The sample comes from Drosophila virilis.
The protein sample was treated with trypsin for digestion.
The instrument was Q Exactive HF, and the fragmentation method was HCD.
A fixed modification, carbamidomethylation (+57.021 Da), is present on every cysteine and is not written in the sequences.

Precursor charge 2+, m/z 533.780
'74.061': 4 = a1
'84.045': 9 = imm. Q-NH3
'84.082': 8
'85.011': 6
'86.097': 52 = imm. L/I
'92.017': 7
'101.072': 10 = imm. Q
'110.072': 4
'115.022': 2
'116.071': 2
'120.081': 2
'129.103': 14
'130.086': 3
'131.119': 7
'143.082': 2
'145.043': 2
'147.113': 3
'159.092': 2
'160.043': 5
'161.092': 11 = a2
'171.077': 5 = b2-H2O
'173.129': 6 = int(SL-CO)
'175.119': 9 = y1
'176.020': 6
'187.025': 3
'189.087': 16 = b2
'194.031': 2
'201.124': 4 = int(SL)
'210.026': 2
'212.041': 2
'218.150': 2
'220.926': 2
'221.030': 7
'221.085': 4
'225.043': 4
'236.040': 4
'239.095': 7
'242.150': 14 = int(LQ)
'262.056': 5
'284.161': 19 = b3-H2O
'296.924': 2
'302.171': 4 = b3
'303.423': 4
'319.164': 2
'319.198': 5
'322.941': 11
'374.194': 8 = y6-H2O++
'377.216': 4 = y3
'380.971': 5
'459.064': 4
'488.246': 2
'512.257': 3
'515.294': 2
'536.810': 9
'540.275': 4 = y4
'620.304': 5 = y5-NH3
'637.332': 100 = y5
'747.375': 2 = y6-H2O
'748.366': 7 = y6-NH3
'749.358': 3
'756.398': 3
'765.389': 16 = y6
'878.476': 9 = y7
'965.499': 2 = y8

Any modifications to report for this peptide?
No, nothing to report.

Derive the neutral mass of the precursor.
The expression (m/z − 1.00728) × 2 evaluates to 1065.545 Da.

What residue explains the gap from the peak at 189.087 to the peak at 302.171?
The gap equals 113.084 and corresponds to leucine or isoleucine (L/I), which has a residue mass of 113.084.

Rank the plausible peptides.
{"TSLQPYTTR": 0.99}

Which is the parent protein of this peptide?
Male-specific lethal 1 (Dvir\msl-1, B4LSK2), residues 817 to 825.